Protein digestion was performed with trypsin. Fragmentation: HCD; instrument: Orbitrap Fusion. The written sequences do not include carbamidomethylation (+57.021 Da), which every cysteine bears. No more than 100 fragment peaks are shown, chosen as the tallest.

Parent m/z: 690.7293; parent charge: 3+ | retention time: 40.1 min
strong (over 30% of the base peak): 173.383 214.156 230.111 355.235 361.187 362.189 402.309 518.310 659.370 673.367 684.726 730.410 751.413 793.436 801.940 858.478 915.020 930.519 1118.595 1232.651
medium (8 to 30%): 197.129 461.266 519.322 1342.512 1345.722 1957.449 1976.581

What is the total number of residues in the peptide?
Number of residues: 19.

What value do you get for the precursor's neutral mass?
2069.166 Da, where the mass equals 3 times (m/z − 1.00728).

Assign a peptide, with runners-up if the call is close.
1) QLLITGVLNTSSIAYHIAR (99%)

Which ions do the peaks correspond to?
659.370: y5, 730.410: y6, 930.519: y8, 1118.595: y10, 1232.651: y11, 1345.722: y12, 673.367: y12(2+), 751.413: y14(2+), 801.940: y15(2+), 858.478: y16(2+), 915.020: y17(2+), 355.235: b3, 214.156: a2, 684.726: parent-H2O(3+)

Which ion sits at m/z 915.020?
Ion: y17(2+). m/z: 915.020. Corresponds to the last 17 residues (LITGVLNTSSIAYHIAR), charge 2+.

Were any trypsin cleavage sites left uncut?
None present.